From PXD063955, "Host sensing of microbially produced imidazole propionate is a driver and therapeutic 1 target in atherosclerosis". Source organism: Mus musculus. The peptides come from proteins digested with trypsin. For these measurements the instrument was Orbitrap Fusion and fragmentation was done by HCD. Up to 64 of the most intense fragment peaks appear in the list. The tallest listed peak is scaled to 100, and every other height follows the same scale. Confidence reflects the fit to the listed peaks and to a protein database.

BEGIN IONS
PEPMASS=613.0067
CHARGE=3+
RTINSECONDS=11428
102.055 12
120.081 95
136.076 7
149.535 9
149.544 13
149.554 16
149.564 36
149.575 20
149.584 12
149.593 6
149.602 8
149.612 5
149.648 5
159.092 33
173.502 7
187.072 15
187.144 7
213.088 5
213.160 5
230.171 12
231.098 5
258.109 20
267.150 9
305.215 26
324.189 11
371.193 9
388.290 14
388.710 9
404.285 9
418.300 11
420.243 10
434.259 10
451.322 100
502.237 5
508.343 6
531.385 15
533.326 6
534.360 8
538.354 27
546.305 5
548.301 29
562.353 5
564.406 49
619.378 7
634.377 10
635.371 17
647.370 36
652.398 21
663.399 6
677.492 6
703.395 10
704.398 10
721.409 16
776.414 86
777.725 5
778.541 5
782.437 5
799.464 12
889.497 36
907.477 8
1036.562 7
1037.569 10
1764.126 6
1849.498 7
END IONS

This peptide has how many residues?
Residues: 15.

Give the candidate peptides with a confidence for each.
  DAALMVTNDGATILK[TMTpro] (99%)

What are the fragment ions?
b2+	187.072
b3+	258.109
intact tag	305.215
b4+	371.193
y1+	451.322
b5+	502.237
y2+	564.406
y3+	677.492
y4+	778.541

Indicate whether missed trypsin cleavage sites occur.
The peptide contains none.

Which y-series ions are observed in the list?
y1, y2, y3 and y4.

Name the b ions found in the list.
b2, b3, b4 and b5.

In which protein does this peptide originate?
T-complex protein 1 subunit beta (Cct2, P80314), residues 58 to 72.